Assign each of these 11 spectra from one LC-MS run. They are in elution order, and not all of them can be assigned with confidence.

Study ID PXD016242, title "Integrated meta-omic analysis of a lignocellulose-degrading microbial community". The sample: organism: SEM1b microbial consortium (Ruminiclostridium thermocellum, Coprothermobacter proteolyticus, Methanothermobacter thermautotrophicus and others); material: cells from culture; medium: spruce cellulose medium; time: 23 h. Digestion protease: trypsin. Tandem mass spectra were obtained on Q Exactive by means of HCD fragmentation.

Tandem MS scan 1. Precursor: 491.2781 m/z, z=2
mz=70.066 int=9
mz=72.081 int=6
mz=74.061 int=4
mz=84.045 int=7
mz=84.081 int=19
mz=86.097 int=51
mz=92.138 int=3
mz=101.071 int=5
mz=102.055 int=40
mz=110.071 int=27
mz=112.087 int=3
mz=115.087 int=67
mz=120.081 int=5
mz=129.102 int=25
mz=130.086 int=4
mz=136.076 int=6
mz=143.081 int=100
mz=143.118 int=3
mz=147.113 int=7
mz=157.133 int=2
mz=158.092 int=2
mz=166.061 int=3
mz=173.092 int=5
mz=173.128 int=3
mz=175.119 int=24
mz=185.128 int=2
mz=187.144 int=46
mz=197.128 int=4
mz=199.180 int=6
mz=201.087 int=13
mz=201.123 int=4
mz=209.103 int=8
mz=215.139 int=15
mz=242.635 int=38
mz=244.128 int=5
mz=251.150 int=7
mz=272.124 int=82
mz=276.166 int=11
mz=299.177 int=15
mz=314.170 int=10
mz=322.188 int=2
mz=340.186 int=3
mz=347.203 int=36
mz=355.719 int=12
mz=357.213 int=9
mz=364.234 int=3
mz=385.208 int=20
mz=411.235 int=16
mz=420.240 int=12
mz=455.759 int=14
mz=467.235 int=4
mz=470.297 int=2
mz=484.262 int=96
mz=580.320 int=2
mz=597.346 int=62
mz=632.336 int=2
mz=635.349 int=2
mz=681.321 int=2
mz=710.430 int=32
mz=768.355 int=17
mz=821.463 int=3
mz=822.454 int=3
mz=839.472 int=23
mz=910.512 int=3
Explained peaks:
74.061,imm T
84.045,imm E-H2O
86.097,imm L/I
102.055,imm E
110.071,imm H
112.087,imm R-NH3
115.087,a2+
143.081,b2+
158.092,y1-NH3+
173.092,internal AT
175.119,y1+
201.087,internal AE
209.103,internal HA
242.635,y4++
244.128,a3+
251.150,internal IH
272.124,b3+
276.166,y2+
299.177,y5++
314.170,internal AEI
322.188,internal IHA
347.203,y3+
355.719,y6++
357.213,a4+
364.234,internal IIH
385.208,b4+
411.235,y7-H2O++
420.240,y7++
455.759,y8++
467.235,y4-NH3+
484.262,y4+
580.320,y5-NH3+
597.346,y5+
635.349,b6+
710.430,y6+
821.463,y7-H2O+
839.472,y7+
910.512,y8+
Top candidate: AAEIIHATR
Match confidence: 0.75
Competing matches: something unlisted, probability 0.25

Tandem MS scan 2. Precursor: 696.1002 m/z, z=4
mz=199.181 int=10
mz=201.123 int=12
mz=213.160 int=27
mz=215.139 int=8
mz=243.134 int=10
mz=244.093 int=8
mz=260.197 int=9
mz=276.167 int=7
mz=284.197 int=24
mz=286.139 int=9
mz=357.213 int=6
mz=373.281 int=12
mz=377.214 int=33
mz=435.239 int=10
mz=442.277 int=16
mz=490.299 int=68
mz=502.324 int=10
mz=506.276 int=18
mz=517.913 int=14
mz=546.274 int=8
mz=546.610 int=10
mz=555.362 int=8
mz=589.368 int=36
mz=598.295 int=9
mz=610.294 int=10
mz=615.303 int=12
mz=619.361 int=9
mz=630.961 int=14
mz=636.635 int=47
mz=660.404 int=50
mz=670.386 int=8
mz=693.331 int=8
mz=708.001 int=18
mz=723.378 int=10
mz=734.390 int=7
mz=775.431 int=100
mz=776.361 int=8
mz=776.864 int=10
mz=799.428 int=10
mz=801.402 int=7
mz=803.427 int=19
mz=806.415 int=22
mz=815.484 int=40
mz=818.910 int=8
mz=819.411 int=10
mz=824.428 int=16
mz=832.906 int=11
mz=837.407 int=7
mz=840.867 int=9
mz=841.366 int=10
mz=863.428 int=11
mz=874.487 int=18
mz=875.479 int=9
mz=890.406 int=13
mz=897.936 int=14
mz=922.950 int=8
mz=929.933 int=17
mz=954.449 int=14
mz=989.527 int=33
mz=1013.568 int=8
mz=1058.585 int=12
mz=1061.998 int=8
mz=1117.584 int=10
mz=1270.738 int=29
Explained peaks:
213.160,internal VL
215.139,internal LT
243.134,internal EI
244.093,internal EN
276.167,y2+
284.197,internal AVL
286.139,internal DGL
357.213,b3+
377.214,y3+
490.299,y4+
517.913,b13+++
589.368,y5+
598.295,b15+++
636.635,b16+++
660.404,y6+
708.001,b18+++
775.431,y7+
776.361,b13++
776.864,b13++ M+1
832.906,b14++
954.449,b16++
989.527,y9+
1117.584,y10+
Top candidate: KVEIERPENM(ox)HDGLQDVDAVLTTR
Match confidence: 0.40
Competing matches: something unlisted, probability 0.60

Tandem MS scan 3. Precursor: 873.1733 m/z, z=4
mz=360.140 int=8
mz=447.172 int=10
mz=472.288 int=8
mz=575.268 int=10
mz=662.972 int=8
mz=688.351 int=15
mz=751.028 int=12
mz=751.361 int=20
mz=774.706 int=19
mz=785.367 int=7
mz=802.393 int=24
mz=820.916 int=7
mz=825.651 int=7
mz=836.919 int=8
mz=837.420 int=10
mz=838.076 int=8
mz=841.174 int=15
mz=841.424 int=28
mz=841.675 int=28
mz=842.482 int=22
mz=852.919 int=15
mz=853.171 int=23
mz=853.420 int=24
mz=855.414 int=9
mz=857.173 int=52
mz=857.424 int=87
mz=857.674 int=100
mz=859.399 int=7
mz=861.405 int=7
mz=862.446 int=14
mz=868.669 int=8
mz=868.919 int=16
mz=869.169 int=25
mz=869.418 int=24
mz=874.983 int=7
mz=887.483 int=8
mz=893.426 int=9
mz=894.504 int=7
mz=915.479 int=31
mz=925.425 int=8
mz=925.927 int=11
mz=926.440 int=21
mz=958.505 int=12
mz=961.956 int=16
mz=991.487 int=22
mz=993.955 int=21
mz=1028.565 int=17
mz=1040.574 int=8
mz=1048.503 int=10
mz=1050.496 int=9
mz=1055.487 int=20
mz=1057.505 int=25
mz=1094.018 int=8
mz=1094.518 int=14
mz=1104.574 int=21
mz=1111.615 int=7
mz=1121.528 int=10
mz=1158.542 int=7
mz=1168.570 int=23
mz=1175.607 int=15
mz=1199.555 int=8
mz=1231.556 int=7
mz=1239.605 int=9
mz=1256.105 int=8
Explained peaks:
360.140,internal TEE
447.172,internal STEE
575.268,b5+
662.972,y16+++
688.351,b6+
751.028,b19+++
751.361,b19+++ M+1
774.706,b20+++
785.367,b7-NH3+
802.393,b7+
820.916,b14++
855.414,b22+++
857.173,prec-CH4SO++++
857.424,prec-CH4SO++++ M+1
857.674,prec-CH4SO++++ M+2
868.669,prec-H2O++++
868.919,prec-NH3++++
869.169,prec-NH3++++ M+1
869.418,prec-NH3++++ M+2
887.483,a8+
915.479,b8+
925.425,y15++
925.927,y15++ M+1
926.440,y7+
993.955,y16++
1028.565,b9+
1048.503,b18-H2O++
1050.496,y17++
1055.487,y8+
1057.505,b18++
1094.018,y18++
1094.518,y18++ M+1
1168.570,y9+
1175.607,b10+
1199.555,y20-CH4SO++
1231.556,y20++
1239.605,y10+
Top candidate: KSTEEINILM(ox)QSIHEESQHAIESMEIM(diox)RK
Match confidence: 0.45
Competing matches: KSTEEINILM(ox)QSIHEESQHAIESM(diox)EIMRK, probability 0.45; something unlisted, probability 0.10
Localization is not certain.
Source protein: Methyl-accepting chemotaxis sensory transducer (Cthe_3156, A3DK72)
Species: Acetivibrio thermocellus

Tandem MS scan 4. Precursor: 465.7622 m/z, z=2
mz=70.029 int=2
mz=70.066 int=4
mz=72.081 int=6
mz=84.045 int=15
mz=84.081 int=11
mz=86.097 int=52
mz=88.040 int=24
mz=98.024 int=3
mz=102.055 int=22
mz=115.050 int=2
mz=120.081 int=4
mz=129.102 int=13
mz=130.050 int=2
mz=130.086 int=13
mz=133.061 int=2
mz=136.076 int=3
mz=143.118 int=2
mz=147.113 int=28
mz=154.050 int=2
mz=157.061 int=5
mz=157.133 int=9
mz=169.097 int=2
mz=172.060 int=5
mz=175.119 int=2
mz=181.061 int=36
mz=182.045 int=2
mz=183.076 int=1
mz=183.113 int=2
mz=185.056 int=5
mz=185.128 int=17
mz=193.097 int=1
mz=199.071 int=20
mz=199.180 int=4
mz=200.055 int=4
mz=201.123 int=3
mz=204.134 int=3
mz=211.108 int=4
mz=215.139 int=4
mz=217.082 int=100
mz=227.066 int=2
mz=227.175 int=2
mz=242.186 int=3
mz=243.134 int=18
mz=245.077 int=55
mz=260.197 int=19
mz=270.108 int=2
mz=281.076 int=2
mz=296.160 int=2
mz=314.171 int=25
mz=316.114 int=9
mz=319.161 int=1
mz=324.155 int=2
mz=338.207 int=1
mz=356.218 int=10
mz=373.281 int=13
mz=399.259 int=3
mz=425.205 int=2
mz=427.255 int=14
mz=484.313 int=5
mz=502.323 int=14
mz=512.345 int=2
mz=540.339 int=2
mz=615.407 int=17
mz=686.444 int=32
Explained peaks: -
Top candidate: unidentified

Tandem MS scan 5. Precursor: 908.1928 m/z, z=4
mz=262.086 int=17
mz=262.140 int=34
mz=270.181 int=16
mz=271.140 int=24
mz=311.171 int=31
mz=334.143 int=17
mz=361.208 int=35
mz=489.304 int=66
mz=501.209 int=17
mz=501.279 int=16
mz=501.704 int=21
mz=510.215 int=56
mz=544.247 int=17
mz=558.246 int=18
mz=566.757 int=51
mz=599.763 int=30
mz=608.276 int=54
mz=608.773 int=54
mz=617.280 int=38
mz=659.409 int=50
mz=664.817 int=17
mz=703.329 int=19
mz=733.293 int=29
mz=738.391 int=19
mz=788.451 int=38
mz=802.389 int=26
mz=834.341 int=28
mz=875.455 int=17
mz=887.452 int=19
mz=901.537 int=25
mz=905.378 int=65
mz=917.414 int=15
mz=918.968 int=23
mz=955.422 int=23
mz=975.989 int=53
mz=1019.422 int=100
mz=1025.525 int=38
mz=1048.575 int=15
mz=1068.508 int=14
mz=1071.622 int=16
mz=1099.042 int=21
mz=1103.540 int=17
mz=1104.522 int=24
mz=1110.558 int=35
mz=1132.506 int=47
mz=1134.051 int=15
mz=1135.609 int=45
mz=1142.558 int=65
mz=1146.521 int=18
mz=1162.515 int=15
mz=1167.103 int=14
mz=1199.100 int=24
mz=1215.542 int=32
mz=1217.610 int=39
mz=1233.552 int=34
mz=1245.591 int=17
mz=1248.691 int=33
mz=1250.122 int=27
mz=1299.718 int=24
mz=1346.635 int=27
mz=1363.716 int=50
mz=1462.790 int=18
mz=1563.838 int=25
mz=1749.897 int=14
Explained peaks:
262.086,internal M(ox)N
262.140,y2+
361.208,y3+
489.304,y4+
501.209,b9-H2O++
501.704,b9-NH3++
510.215,b9++
558.246,b10-NH3++
566.757,b10++
608.276,b11-H2O++
608.773,b11-NH3++
617.280,b11++
659.409,y6+
664.817,b12-H2O++
733.293,b6+
788.451,y7+
834.341,b7+
901.537,y8+
905.378,b8+
955.422,b9-CH4SO+
1019.422,b9+
1068.508,b10-CH4SO+
1099.042,y20++
1132.506,b10+
1134.051,y21-NH3++
1142.558,y21++
1199.100,y22++
1215.542,b11-H2O+
1233.552,b11+
1346.635,b12+
Top candidate: GM(ox)NREETANLTLSMVNSGETVDLSM(diox)IEGIKVDK
Match confidence: 0.25
Competing matches: GM(ox)NREETANLTLSM(diox)VNSGETVDLSMIEGIKVDK, probability 0.10; something unlisted, probability 0.65
Localization is not certain.

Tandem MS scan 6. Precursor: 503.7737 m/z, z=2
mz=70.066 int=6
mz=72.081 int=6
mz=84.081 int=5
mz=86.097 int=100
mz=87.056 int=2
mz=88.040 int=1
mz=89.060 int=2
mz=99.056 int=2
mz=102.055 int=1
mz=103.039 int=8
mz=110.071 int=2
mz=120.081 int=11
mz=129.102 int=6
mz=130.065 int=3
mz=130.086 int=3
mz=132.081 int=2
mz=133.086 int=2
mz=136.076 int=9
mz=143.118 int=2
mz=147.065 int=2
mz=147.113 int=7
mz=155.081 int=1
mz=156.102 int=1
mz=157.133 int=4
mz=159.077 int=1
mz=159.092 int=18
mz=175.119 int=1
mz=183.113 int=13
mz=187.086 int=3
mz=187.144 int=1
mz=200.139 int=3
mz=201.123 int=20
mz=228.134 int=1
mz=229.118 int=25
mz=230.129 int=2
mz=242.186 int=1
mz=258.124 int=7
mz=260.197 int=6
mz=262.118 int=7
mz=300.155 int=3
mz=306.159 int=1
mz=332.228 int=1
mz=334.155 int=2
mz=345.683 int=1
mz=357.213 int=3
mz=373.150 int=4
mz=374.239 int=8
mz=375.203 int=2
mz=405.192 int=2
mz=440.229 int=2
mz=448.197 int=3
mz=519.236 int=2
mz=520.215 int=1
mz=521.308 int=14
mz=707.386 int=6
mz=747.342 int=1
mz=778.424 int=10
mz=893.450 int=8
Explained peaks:
84.081,imm K-NH3
86.097,imm L/I
87.056,imm N
88.040,imm D
120.081,imm F
129.102,y1-H2O+
130.086,y1-NH3+
147.113,y1+
159.092,imm W
200.139,internal NL-CO
201.123,a2+
228.134,internal NL
229.118,b2+
230.129,internal AW-CO
242.186,y2-H2O+
258.124,internal AW
260.197,y2+
262.118,internal FN
300.155,b3+
306.159,internal WF-CO
334.155,internal WF
345.683,y5-NH3++
357.213,y3-NH3+
373.150,internal DAW
374.239,y3+
375.203,internal FNL
405.192,internal AWF
448.197,internal WFN
519.236,internal AWFN
520.215,internal DAWF
521.308,y4+
707.386,y5+
747.342,b6+
778.424,y6+
893.450,y7+
Top candidate: LDAWFNLK
Match confidence: 0.99
Competing matches: none
Source protein: Enolase (eno, A3DBQ5)
Species: Acetivibrio thermocellus

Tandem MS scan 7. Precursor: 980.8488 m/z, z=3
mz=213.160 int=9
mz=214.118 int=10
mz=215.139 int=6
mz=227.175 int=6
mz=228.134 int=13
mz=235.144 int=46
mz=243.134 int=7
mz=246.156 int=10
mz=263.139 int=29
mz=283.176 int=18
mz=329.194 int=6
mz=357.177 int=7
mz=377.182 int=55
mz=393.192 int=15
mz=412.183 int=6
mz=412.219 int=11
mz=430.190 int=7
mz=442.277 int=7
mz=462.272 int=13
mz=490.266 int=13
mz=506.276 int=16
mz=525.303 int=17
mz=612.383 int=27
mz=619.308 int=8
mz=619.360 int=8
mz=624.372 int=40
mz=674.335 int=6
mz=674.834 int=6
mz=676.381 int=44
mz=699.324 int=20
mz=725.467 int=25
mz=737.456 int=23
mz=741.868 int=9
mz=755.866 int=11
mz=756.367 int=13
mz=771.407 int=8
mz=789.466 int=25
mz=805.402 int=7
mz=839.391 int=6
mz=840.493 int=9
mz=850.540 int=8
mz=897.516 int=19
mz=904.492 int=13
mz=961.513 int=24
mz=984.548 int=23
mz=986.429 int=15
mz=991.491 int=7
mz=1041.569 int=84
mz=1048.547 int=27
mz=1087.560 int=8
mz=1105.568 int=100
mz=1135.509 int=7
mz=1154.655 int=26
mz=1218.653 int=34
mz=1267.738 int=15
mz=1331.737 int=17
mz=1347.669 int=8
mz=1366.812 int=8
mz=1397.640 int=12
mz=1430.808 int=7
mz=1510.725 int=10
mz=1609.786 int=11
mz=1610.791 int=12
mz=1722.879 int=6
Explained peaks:
246.156,y2+
283.176,internal PGK
329.194,y3-CH4SO+
357.177,internal NIE
393.192,y3+
412.219,internal PGKE
442.277,y4-CH4SO+
506.276,y4+
525.303,internal PGKEI
612.383,y6-CH4SO+
619.360,y5+
624.372,internal PGKEIV
676.381,y6+
699.324,b12++
725.467,y7-CH4SO+
755.866,b13++
756.367,b13++ M+1
789.466,y7+
805.402,b14++
840.493,y8-CH4SO+
897.516,y9-CH4SO+
904.492,y8+
961.513,y9+
984.548,y10-CH4SO+
986.429,b8+
1041.569,y11-CH4SO+
1048.547,y10+
1087.560,y11-H2O+
1105.568,y11+
1154.655,y12-CH4SO+
1218.653,y12+
1267.738,y13-CH4SO+
1331.737,y13+
1366.812,y14-CH4SO+
1397.640,b12+
1430.808,y14+
1510.725,b13+
1609.786,b14+
1610.791,b14+ M+1
1722.879,b15+
Top candidate: FVNIEGYM(diox)PGKEIVILGSGDIGLIM(ox)AR
Match confidence: 0.85
Competing matches: something unlisted, probability 0.15
Source protein: FAD-dependent pyridine nucleotide-disulfide oxidoreductase (TEPIRE1_0626, F4LVR4)
Species: Tepidanaerobacter acetatoxydans

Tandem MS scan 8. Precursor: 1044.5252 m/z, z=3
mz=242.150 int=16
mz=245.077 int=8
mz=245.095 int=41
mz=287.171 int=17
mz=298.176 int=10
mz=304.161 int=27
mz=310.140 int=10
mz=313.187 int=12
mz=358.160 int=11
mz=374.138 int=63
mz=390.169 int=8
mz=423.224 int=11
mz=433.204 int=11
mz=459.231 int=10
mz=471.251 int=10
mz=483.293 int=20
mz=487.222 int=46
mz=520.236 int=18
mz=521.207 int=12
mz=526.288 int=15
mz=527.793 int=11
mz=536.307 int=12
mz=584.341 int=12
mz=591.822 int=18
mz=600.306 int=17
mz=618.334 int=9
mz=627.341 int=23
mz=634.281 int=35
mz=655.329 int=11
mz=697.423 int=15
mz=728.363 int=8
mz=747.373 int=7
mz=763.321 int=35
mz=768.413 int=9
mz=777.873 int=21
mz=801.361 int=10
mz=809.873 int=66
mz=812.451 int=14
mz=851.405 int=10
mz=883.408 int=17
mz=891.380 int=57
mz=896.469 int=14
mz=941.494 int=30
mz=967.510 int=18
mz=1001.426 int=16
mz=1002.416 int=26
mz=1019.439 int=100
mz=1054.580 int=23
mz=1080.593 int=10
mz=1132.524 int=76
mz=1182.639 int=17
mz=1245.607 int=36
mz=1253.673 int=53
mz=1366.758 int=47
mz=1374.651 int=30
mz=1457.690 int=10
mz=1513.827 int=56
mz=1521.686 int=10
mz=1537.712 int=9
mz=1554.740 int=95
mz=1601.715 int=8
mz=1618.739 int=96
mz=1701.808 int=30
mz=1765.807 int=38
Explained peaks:
242.150,b5++
245.077,internal DE
245.095,internal PM(ox)
287.171,b3+
298.176,internal PVT
304.161,y2+
313.187,internal LQA
358.160,internal LDE
374.138,internal PM(ox)E
390.169,internal M(ox)EL
433.204,y3+
471.251,b9++
483.293,b5+
487.222,internal PM(ox)EL
520.236,y4+
521.207,internal FPM(ox)E
526.288,internal PVTLD
527.793,b10++
584.341,b6+
591.822,b11++
600.306,internal PM(ox)ELI
618.334,b12-H2O++
627.341,b12++
634.281,y5+
655.329,internal PVTLDE
697.423,b7+
728.363,internal PM(ox)ELIQ
763.321,y6+
777.873,y13-CH4SO++
801.361,y13-NH3++
809.873,y13++
812.451,b8+
851.405,y14-CH4SO++
883.408,y14++
891.380,y7+
941.494,b9+
1001.426,y8-H2O+
1002.416,y8-NH3+
1019.439,y8+
1054.580,b10+
1132.524,y9+
1182.639,b11+
1245.607,y10+
1253.673,b12+
1366.758,b13+
1374.651,y11+
1457.690,y12-CH4SO+
1513.827,b14+
1521.686,y12+
1554.740,y13-CH4SO+
1601.715,y13-NH3+
1618.739,y13+
1701.808,y14-CH4SO+
1765.807,y14+
Top candidate: TGKPVTLDELQAIFPM(ox)ELIQQENSQ(deam)ER
Match confidence: 0.95
Competing matches: none
Source protein: Tryptophan synthase beta chain (trpB, A3DER4)
Species: Acetivibrio thermocellus

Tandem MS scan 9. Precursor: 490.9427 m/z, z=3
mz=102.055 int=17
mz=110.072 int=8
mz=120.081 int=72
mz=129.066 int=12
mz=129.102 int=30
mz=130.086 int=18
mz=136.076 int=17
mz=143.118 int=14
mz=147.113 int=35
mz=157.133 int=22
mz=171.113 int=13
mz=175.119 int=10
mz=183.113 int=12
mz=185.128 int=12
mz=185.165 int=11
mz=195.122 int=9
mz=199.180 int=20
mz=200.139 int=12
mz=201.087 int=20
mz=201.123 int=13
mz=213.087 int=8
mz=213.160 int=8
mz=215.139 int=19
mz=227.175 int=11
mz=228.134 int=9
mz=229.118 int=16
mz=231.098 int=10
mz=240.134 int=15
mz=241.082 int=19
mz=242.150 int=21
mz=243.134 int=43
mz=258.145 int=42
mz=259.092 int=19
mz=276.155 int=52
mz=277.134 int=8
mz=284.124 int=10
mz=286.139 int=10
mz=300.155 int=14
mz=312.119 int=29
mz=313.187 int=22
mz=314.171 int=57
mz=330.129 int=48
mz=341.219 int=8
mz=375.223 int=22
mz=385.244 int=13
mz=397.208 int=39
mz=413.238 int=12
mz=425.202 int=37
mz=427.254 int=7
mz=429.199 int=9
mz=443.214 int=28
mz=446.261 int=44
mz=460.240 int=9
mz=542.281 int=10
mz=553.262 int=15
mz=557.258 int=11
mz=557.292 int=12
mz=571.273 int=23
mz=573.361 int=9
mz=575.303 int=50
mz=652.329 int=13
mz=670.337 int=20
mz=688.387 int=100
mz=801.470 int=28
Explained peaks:
102.055,a1+
129.102,y1-H2O+
130.086,y1-NH3+
143.118,internal AV-CO
147.113,y1+
157.133,internal AI-CO
171.113,internal AV
185.128,internal AI
185.165,internal VI-CO
199.180,internal IL-CO
200.139,internal QV-CO
201.087,internal EA
201.123,internal VE-CO
213.160,internal VI
215.139,internal LE-CO
227.175,internal IL
228.134,internal QV
229.118,internal VE
231.098,a2+
241.082,b2-H2O+
242.150,internal IQ
243.134,internal LE
258.145,y2-H2O+
259.092,b2+
276.155,y2+
300.155,internal EAV
312.119,b3-H2O+
313.187,internal AIQ
314.171,internal EAI
330.129,b3+
341.219,internal IQV
375.223,y3+
413.238,internal LEAV
425.202,b4-H2O+
427.254,internal ILEA
429.199,internal EAVE
443.214,b4+
446.261,y4+
553.262,b5-H2O+
557.292,y5-H2O+
571.273,b5+
575.303,y5+
652.329,b6-H2O+
670.337,b6+
688.387,y6+
801.470,y7+
Top candidate: EEAIQVILEAVEK
Match confidence: 0.99
Competing matches: none
Source protein: Enolase (eno, A3DBQ5)
Species: Acetivibrio thermocellus

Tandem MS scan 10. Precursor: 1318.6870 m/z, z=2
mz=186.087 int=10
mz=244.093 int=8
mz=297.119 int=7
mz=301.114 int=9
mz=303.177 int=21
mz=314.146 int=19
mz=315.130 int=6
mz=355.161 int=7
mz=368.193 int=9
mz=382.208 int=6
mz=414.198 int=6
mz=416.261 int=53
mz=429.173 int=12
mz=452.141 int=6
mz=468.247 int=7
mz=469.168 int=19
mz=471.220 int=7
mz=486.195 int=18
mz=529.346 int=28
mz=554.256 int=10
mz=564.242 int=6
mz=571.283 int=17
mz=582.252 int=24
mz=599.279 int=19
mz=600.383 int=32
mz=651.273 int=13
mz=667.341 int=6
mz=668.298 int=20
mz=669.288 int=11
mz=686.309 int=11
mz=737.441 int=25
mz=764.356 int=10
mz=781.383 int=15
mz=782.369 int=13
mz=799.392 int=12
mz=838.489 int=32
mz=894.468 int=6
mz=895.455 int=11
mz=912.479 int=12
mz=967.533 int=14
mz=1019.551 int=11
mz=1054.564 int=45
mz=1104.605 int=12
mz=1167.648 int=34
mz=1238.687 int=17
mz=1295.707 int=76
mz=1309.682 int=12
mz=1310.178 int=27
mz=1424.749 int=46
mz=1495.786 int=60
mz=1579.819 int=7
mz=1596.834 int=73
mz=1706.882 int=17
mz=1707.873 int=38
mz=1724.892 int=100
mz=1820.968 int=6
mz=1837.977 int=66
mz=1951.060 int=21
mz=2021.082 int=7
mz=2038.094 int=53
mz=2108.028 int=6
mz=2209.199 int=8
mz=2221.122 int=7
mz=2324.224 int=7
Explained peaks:
186.087,b2+
244.093,internal QD
297.119,b3-NH3+
301.114,internal QDG
303.177,y2+
314.146,b3+
315.130,internal AQD
414.198,internal QDGI
416.261,y3+
429.173,b4+
469.168,b5-NH3+
486.195,b5+
529.346,y4+
571.283,a6+
582.252,b6-NH3+
599.279,b6+
600.383,y5+
668.298,b7-H2O+
669.288,b7-NH3+
686.309,b7+
737.441,y6+
781.383,b8-H2O+
782.369,b8-NH3+
799.392,b8+
838.489,y7+
894.468,b9-H2O+
895.455,b9-NH3+
912.479,b9+
967.533,y8+
1019.551,y19++
1054.564,y9+
1104.605,y21++
1167.648,y10+
1238.687,y11+
1295.707,y12+
1309.682,prec-H2O++
1310.178,prec-NH3++
1424.749,y13+
1495.786,y14+
1579.819,y15-NH3+
1596.834,y15+
1706.882,y16-H2O+
1707.873,y16-NH3+
1724.892,y16+
1837.977,y17+
1951.060,y18+
2021.082,y19-NH3+
2038.094,y19+
2108.028,b21+
2221.122,b22+
Top candidate: NAQDGISLIQTAEGALSETHAILQR
Match confidence: 0.75
Competing matches: something unlisted, probability 0.25

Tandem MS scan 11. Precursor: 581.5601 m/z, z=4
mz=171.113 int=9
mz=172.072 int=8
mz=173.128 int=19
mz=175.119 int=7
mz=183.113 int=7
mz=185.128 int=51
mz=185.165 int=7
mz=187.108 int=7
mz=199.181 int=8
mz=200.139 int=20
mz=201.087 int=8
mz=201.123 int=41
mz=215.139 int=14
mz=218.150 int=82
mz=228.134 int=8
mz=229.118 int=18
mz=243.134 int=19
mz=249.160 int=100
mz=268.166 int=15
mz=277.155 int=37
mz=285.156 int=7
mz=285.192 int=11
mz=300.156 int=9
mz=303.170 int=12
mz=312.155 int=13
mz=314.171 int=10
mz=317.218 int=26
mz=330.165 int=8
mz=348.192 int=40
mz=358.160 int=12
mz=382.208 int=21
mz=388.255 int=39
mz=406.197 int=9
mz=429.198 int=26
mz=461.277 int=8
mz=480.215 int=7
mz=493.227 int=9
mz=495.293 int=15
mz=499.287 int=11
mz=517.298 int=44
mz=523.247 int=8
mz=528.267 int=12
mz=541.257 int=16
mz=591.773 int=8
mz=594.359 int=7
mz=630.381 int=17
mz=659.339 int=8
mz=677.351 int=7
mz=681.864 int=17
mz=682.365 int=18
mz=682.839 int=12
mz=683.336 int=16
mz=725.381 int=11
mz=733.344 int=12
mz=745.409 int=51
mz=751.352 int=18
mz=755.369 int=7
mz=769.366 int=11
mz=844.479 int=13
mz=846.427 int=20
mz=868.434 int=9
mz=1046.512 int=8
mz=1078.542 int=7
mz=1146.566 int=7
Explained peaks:
185.128,b2+
200.139,y2-H2O+
201.123,y2-NH3+
218.150,y2+
268.166,internal PGI
285.156,internal LGN
300.156,internal EAV
312.155,internal IES-H2O
314.171,internal IEA
317.218,y3+
330.165,internal IES
348.192,b3+
382.208,internal LGNP
388.255,y4+
406.197,internal YIE
461.277,b4+
493.227,internal YIES
495.293,internal PGINI
499.287,y5-H2O+
517.298,y5+
594.359,internal PGINIV
630.381,y6+
659.339,b6-H2O+
677.351,b6+
681.864,y13++
682.365,y13++ M+1
751.352,y7-H2O+
769.366,y7+
868.434,y8+
1078.542,y10-NH3+
Top candidate: ALYIESLGNPGINIVDIEAVAK with an aluminium ion in place of three protons (+23.958 Da) (unlocalised)
Match confidence: 0.90
Competing matches: none
Source protein: O-acetylhomoserine/O-acetylserine sulfhydrylase (Cthe_1842, A3DGI4)
Species: Acetivibrio thermocellus